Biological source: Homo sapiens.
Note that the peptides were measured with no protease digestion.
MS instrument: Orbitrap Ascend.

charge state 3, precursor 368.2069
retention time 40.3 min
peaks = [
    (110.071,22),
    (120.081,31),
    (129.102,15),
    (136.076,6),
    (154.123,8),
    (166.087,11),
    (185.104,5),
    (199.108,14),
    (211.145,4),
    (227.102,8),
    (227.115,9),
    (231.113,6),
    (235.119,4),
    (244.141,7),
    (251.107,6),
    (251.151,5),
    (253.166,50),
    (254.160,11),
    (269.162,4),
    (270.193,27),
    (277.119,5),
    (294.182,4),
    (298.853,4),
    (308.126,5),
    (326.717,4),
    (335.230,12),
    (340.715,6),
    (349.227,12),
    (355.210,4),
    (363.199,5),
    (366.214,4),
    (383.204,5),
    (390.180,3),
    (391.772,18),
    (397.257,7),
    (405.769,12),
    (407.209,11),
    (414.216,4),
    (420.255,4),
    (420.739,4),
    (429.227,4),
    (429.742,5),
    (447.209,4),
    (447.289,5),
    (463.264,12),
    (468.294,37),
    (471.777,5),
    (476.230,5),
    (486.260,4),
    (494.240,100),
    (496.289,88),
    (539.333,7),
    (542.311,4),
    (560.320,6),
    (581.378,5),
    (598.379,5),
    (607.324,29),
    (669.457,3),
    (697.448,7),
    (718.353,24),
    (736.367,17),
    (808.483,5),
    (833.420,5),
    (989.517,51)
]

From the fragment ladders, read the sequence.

At charge 3+, a precursor m/z of 368.2069 gives a neutral mass of 1101.599 Da.

y-ion ladder, read starting at the C-terminus, from H2O plus a proton (19.018):
y2 251.107: +232.089 = a gap consistent with M + T
y3 407.209: +156.102 = R
y4 494.240: +87.031 = S
y5 607.324: +113.084 = L/I
y6 736.367: +129.043 = E
y7 833.420: +97.053 = P
y8 989.517: +156.097 = R
Last y ion to MH+: 113.09 = L/I

b series from the N-terminal end, starting value H+ (1.007):
b2 270.193: +269.186 = a gap consistent with L/I + R
b4 496.289: +226.096 = a gap consistent with E + P

These steps get as far as LRPELSR[gap 232.089], leaving the gaps open. L = Leu or Ile.

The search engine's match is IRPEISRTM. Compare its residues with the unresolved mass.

TM weighs 232.088, for the gap of 232.089.
Peptide mass: 1101.596 Da (calculated).

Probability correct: 0.99
Peak labels: 494.240 (y4) | 496.289 (b4) | 989.517 (y8) | 253.166 (b2-NH3) | 468.294 (a4) | 607.324 (y5) | 270.193 (b2) | 718.353 (y6-H2O) | 736.367 (y6) | 199.108 (int(PE-CO)) | 407.209 (y3) | 254.160 (int(RP)) | 227.102 (int(PE)) | 244.141 (int(SR)) | 251.107 (y2) | 383.204 (int(RPE)) | 833.420 (y7) | 476.230 (y4-H2O) | 486.260 (y8-H2O 2+) | 390.180 (y3-NH3)
Looks chimeric with: KYLHPPPHL, 3+, precursor 367.88. Ions: 269.162 (y2) | 366.214 (y3) | 463.264 (y4) | 542.311 (b4) | 560.320 (y5)